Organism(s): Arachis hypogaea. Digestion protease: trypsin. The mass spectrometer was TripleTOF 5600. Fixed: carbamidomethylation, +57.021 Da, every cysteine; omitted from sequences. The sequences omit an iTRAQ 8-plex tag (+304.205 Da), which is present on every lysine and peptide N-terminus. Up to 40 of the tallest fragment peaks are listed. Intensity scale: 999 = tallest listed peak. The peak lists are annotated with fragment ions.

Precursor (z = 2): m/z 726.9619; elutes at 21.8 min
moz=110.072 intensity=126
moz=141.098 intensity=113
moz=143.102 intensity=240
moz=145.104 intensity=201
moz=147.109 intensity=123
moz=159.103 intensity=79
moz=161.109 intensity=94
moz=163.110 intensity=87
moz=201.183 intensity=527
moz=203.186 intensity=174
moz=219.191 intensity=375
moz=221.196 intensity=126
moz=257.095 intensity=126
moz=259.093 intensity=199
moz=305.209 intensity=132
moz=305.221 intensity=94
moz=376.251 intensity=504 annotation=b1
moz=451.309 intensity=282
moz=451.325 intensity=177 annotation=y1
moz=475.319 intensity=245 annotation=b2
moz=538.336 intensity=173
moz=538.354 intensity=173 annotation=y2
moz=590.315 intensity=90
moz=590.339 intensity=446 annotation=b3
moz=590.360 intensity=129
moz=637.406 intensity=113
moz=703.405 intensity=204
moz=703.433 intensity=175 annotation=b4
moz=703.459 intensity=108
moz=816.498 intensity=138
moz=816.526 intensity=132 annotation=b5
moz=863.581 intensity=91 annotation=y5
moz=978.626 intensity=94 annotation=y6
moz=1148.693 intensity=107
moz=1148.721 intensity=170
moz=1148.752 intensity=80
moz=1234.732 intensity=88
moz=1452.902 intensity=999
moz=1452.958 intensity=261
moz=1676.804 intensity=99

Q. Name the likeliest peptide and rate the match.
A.
  AVDLIVSK, 0.99

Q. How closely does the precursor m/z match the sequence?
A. Theory gives m/z 726.9659; the error is then -5.5 ppm.